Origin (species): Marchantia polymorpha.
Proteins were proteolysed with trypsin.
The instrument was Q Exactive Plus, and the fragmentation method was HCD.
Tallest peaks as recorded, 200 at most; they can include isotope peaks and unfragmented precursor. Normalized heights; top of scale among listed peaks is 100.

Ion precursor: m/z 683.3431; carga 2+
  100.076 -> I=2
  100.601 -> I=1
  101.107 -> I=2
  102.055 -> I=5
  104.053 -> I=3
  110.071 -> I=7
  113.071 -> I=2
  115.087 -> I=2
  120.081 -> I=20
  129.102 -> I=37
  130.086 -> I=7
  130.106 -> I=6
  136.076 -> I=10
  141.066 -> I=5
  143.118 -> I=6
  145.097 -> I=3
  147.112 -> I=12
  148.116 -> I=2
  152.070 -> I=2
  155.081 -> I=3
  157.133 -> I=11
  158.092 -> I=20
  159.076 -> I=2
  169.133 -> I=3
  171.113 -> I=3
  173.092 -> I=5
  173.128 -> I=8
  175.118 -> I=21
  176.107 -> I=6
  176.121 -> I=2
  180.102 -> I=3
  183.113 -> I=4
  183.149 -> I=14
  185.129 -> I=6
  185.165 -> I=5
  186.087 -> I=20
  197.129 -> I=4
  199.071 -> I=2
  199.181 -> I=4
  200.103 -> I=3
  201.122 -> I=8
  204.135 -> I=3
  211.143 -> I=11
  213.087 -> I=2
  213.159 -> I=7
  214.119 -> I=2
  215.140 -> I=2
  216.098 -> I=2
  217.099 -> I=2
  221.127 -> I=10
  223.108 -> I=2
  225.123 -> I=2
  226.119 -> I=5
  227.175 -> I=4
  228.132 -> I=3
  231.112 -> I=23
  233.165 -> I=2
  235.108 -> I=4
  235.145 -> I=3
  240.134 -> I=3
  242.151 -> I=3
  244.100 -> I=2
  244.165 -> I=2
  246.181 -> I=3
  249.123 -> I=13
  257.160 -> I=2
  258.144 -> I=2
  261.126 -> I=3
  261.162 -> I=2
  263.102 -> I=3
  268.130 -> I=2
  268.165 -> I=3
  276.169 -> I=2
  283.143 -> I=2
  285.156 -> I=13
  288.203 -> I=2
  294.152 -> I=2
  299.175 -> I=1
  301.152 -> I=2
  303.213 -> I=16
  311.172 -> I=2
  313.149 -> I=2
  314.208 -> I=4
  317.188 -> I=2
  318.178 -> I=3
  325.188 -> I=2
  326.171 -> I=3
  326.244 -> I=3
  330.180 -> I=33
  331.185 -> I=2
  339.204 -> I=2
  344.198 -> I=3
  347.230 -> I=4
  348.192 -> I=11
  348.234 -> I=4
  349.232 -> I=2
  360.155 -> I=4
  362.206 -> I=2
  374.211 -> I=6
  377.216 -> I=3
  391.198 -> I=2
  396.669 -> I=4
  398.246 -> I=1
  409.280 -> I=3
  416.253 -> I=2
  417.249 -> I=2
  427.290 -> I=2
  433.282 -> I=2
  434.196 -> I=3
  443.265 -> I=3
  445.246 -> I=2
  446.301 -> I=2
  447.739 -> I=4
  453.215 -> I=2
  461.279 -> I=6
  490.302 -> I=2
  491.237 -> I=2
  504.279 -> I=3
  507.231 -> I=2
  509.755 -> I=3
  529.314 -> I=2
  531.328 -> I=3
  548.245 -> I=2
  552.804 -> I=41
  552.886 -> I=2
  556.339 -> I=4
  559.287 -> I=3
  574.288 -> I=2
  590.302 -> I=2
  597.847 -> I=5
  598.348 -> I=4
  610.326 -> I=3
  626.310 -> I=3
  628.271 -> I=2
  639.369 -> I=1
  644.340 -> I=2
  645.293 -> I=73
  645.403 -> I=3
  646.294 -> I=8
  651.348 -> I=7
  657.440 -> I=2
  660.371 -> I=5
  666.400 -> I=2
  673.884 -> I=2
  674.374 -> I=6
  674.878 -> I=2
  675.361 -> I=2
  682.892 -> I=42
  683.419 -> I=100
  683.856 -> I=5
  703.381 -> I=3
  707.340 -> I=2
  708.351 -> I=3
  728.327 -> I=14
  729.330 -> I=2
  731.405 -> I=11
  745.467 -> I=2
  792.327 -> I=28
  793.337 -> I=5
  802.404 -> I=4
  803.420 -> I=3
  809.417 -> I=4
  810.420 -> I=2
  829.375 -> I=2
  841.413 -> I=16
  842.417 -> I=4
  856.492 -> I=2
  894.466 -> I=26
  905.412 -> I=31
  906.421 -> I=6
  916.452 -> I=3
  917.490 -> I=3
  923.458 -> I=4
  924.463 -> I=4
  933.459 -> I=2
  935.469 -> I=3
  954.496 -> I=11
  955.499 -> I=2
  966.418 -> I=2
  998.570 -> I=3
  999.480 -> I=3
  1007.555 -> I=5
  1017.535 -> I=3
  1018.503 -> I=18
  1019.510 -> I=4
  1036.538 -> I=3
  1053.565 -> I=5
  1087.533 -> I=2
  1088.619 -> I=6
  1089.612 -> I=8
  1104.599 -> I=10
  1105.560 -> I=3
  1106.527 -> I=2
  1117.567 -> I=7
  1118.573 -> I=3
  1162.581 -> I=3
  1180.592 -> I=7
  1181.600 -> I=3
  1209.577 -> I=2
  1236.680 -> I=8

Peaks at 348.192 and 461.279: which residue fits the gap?
The residue matching the gap of 113.087 is leucine or isoleucine (L/I), residue mass 113.084.

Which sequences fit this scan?
FTVLLM[Oxidation]PNGSDR (very strong, 99%)

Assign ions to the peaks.
645.29 (y6), 330.18 (b3-H2O), 905.41 (y8), 792.33 (y7), 231.11 (b2-H2O), 175.12 (y1), 120.08 (F immonium), 158.09 (y1-NH3), 1018.50 (y9), 841.41 (y8-CH4SO), 728.33 (y7-CH4SO), 249.12 (b2), 954.50 (y9-CH4SO), 348.19 (b3), 221.13 (a2), 646.29 (y6 isotope), 651.35 (p-CH4SO++), 1117.57 (y10), 461.28 (b4), 906.42 (y8 isotope), 374.21 (LLM[Oxidation] internal), 1053.57 (y10-CH4SO), 793.34 (y7 isotope), 396.67 (y7++), 1019.51 (y9 isotope), 360.16 (y3-NH3), 314.21 (TVL internal), 556.34 (b5-H2O), 842.42 (y8-CH4SO isotope), 559.29 (y10++), 1118.57 (y10 isotope), 434.20 (y4), 443.27 (b4-H2O), 326.24 (VLL internal), 104.05 (M immonium), 509.76 (y9++), 703.38 (b6-H2O), 433.28 (a4), 548.25 (y5), 955.50 (y9-CH4SO isotope), 628.27 (y6-NH3), 729.33 (y7-CH4SO isotope), 331.19 (b3-H2O isotope), 453.22 (y8++), 427.29 (TVLL internal), 176.12 (y1 isotope)

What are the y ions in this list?
y1, y4, y5, y6, y7, y8, y9 and y10.

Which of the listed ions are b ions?
b2, b3 and b4.

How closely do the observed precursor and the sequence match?
The expected m/z is 683.3452, making the error -3.1 ppm.

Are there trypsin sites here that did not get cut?
No, none.